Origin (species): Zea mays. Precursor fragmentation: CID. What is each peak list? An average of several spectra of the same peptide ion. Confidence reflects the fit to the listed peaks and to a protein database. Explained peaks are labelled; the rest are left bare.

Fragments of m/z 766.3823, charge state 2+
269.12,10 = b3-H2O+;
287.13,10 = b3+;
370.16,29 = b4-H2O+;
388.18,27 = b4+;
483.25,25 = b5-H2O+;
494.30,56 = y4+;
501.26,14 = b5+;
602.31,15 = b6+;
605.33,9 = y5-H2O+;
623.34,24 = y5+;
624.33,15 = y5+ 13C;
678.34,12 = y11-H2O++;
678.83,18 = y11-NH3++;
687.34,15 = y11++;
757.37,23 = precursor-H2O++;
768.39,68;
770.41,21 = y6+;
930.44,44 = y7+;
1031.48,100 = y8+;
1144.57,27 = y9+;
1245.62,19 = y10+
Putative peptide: GTQTITC(+57.02)FEPLHK (confident, 99%)
Modified residues: carbamidomethylation on C7
Molecular formula: C67H106N18O21S
Intensity explained: 88%